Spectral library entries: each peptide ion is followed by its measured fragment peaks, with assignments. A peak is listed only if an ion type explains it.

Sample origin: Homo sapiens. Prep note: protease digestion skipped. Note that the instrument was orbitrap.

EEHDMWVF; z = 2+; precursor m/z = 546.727
• 110.071(0.11) "imm H"
• 120.081(1.00) "imm F"
• 159.092(0.12) "imm W"
• 166.086(0.40) "y(1)"
• 253.093(0.08) "int(HD)"
• 265.155(0.07) "y(2)"
• 378.140(0.03) "b(3)-H2O"
• 382.136(0.02) "int(EHD)"
• 384.132(0.02) "int(HDM)"
• 396.151(0.03) "b(3)"
• 493.168(0.18) "b(4)-H2O"
• 511.178(0.21) "b(4)"
• 614.225(0.03) "a(5)"
• 624.208(0.05) "b(5)-H2O"
• 642.218(0.18) "b(5)"
• 800.303(0.05) "a(6)"
• 828.298(0.05) "b(6)"
Confidence: 99%

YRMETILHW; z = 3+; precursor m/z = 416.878
• 110.071(1.00) "imm H"
• 136.076(0.42) "imm Y"
• 159.092(0.19) "imm W"
• 205.098(0.04) "y(1)"
• 223.156(0.17) "int(LH-CO)"
• 251.151(0.62) "int(LH)"
• 303.145(0.66) "b(2)-NH3"
• 320.172(0.42) "b(2)"
• 324.145(0.12) "y(2)-H2O"
• 342.156(0.41) "y(2)"
• 364.234(0.15) "int(ILH)"
• 423.217(0.09) "a(3)"
• 451.213(0.11) "b(3)"
• 455.240(0.18) "y(3)"
• 552.260(0.27) "a(4)"
• 580.254(0.34) "b(4)"
• 653.308(0.15) "a(5)"
• 663.292(0.17) "b(5)-H2O"
• 681.302(0.14) "b(5)"
Confidence: 99%

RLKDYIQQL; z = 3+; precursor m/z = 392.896
• 132.102(0.08) "y(1)"
• 136.076(0.23) "imm Y"
• 242.150(0.02) "y(2)-H2O"
• 243.134(0.03) "y(2)-NH3"
• 270.193(0.03) "b(2)"
• 398.288(0.03) "b(3)"
• 459.265(0.02) "b(7)^2"
• 496.288(0.02) "b(4)-NH3"
• 513.314(0.14) "b(4)"
• 514.781(0.02) "b(8)-NH3^2"
• 648.384(0.19) "a(5)"
• 676.377(0.23) "b(5)"
• 761.465(1.00) "a(6)"
• 789.463(0.14) "b(6)"
• 900.494(0.03) "b(7)-NH3"
• 917.523(0.02) "b(7)"
Confidence: 99%

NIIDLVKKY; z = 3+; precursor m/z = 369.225
• 136.076(0.43) "imm Y"
• 182.081(0.10) "y(1)"
• 200.139(0.46) "a(2)"
• 201.123(0.58) "int(ID-CO)"
• 228.171(0.21) "int(VK)"
• 229.118(0.39) "int(ID)"
• 257.197(0.29) "int(KK)"
• 310.177(0.36) "y(2)"
• 328.187(0.10) "int(DLV)"
• 342.203(0.11) "int(IID)"
• 430.766(0.07) "y(7)-H2O^2"
• 438.271(0.39) "y(3)"
• 537.339(0.34) "y(4)"
• 650.424(0.73) "y(5)"
• 765.448(1.00) "y(6)"
• 878.534(0.41) "y(7)"
Confidence: 99%